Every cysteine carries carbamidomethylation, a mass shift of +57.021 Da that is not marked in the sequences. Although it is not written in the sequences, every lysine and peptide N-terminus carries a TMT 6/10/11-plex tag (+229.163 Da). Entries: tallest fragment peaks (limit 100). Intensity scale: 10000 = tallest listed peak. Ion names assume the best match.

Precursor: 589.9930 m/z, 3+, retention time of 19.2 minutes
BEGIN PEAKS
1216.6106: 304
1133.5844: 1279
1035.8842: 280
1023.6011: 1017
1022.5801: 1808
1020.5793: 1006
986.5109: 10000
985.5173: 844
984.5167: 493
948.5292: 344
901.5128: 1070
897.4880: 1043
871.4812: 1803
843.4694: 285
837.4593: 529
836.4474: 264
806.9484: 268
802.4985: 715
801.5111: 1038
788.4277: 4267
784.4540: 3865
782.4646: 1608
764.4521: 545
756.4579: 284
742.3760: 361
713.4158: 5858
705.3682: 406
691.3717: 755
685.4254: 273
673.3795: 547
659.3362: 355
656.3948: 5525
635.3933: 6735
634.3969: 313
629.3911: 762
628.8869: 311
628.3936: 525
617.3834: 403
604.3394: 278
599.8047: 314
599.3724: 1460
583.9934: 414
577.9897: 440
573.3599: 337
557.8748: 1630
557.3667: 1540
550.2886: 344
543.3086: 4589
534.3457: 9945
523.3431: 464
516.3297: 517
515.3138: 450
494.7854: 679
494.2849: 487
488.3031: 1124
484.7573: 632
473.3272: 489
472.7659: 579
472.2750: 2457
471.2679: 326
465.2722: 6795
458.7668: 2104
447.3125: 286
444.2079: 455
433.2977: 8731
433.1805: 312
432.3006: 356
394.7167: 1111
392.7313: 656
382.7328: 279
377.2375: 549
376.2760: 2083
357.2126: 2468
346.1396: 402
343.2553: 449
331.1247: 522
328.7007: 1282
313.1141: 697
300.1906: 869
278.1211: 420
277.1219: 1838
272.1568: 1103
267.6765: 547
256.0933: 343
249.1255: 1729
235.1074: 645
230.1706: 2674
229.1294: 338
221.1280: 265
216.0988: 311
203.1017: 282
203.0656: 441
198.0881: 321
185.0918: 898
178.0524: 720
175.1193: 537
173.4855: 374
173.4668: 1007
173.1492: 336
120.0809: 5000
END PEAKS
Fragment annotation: 120.0809 (immonium F), 185.0918 (internal TT-H2O), 198.0881 (internal GAS-H2O), 203.0656 (internal SD), 203.1017 (internal TT), 216.0988 (internal GAS), 221.1280 (internal FT-CO), 230.1706 (cleaved tag), 249.1255 (internal FT), 267.6765 (y3++), 331.1247 (internal GASD), 376.2760 (y1+), 382.7328 (y5-H2O++), 433.2977 (y2+), 472.2750 (b2+), 515.3138 (a3+), 516.3297 (y3-H2O+), 534.3457 (y3+), 543.3086 (b3+), 583.9934 (prec-H2O+++), 617.3834 (y4-H2O+), 635.3933 (y4+), 656.3948 (b4+), 685.4254 (a5+), 713.4158 (b5+), 756.4579 (a6+), 764.4521 (y5-H2O+), 782.4646 (y5+), 784.4540 (b6+), 871.4812 (b7+), 897.4880 (y6+), 984.5167 (y7+), 986.5109 (b8+), 1133.5844 (b9+), 1216.6106 (b10-H2O+)
Match: NQALGASDFTTGK
Match probability: 0.99
Formula: C71[13C]8H128N18[15N]2O25 | Error: +0.2 ppm | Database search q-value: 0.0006 | Observed mass: 1766.957 Da | Residues whose order the peaks leave open: N1-Q2

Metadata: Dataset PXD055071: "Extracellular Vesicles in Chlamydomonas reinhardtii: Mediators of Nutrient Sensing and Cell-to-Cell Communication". Source organism: Chlamydomonas reinhardtii. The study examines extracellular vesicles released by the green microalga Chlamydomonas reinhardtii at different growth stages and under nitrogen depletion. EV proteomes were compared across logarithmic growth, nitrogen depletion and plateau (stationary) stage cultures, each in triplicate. Enzyme used for proteolysis: trypsin. Acquired on Orbitrap Fusion with HCD.